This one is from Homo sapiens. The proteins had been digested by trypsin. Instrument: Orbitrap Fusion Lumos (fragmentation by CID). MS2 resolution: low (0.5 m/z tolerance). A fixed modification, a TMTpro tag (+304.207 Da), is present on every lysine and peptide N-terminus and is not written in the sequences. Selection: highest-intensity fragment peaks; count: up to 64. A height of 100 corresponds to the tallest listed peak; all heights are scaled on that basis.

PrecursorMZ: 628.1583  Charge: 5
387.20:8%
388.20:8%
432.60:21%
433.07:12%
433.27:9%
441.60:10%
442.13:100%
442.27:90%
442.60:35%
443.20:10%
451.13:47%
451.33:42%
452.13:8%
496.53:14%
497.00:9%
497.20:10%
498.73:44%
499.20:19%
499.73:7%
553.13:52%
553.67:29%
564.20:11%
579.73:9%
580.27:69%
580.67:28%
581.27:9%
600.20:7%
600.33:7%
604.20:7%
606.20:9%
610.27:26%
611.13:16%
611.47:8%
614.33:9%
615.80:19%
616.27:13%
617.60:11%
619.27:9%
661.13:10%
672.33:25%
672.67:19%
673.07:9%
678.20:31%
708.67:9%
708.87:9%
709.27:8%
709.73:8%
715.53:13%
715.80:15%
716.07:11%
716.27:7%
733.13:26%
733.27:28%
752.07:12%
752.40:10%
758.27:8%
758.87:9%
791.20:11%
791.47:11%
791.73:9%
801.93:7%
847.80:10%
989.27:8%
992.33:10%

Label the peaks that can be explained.
y2^2 = 442.13, y4^2 = 580.27, y1 = 451.13, y3^2 = 498.73, y12^3 = 678.20, b4 = 733.27, b9^2 = 661.13, b6 = 992.33, b3 = 604.20

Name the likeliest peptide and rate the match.
ADLEMQIESLTEELAYLKK [very strong]

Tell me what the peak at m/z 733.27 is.
You are looking at b4 at m/z 733.27, which corresponds to the first 4 residues (ADLE), charge 1+.

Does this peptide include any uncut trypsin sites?
The chain stayed uncut after K18, which makes 1.

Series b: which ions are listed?
b3, b4, b6 and b9.